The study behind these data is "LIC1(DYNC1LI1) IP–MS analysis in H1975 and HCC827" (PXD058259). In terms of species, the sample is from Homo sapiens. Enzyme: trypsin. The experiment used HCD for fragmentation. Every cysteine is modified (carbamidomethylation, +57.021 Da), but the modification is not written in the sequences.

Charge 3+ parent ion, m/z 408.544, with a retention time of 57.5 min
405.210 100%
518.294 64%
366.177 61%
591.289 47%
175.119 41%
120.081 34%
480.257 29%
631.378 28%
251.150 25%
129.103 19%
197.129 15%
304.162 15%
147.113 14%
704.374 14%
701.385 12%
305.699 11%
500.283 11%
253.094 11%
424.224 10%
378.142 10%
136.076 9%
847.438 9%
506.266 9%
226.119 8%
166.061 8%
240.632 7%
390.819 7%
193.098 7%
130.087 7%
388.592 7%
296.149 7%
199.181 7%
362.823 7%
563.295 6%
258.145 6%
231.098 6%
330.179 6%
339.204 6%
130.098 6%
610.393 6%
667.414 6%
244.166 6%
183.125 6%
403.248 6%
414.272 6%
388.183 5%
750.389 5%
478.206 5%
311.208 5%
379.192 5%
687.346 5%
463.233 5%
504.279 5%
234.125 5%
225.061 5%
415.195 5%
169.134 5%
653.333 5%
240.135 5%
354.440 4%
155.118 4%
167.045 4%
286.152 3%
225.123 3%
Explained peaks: y1 +K (147.11), y4 +VME (506.27), y5 +F (653.33), y6 +P (750.39), y7 +P (847.44), y7^2 (424.22), b5^2 (286.15), y1-18 (129.10), y1-17 (130.09), y2-18 (258.15), imm(F) (120.08)
Hits:
- M[+15.9949]TKPPFVMEK, strong
Modified residues: oxidation on M1
Formula: C55H90N12O15S2
Calculated monoisotopic mass: 1222.6090 Da
Share of listed intensity explained: 15%
Bonds covered: 5 of 9
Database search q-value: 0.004
Taxon: Homo sapiens